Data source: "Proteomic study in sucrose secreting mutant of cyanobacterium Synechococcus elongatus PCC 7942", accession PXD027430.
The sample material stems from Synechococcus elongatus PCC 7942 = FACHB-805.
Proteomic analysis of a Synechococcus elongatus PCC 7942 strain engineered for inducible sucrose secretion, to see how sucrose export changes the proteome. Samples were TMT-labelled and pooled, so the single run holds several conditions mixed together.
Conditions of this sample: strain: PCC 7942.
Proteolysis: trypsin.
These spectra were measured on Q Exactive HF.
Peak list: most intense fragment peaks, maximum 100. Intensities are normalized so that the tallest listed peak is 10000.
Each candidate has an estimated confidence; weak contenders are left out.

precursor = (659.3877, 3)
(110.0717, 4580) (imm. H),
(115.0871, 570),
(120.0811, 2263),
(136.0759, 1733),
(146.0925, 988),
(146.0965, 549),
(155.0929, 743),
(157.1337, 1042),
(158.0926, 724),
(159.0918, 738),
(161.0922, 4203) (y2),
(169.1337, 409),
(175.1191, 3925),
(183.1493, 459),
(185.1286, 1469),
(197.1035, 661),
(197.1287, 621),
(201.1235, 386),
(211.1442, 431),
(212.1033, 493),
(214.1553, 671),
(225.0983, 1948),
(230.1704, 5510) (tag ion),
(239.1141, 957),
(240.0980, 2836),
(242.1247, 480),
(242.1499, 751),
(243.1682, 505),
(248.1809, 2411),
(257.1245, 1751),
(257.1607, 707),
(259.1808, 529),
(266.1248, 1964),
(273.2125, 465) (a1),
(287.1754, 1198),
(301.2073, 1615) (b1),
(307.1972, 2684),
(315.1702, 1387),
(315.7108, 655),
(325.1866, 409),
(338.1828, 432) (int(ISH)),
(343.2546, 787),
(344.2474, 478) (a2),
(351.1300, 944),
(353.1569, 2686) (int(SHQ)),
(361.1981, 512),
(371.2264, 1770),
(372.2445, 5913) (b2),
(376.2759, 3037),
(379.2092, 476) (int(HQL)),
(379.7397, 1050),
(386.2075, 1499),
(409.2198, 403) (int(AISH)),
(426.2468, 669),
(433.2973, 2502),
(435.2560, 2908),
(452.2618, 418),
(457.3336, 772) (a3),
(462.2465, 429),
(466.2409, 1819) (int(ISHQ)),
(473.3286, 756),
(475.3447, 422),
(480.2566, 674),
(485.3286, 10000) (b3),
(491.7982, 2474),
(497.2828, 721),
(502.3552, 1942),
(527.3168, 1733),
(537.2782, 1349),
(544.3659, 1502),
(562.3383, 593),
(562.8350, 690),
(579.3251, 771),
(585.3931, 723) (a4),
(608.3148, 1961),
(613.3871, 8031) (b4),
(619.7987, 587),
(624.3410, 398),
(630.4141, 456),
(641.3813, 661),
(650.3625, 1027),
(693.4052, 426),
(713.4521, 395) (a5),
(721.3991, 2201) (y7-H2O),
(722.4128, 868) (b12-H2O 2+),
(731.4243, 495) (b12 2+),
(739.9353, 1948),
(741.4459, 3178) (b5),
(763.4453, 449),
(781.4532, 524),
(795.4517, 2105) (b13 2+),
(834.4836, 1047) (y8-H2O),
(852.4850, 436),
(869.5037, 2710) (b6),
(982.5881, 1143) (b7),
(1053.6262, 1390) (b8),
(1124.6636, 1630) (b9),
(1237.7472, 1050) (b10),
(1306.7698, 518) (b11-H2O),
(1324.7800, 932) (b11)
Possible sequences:
#1 (+229.16)-AALQQQLAAISHQLIAA: 0.99
Molecular formula: C85[13C]4H151N24[15N]O25; Intensity explained: 46%; Cleavages seen: 14 of 16; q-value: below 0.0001; Observed mass: 1975.141 Da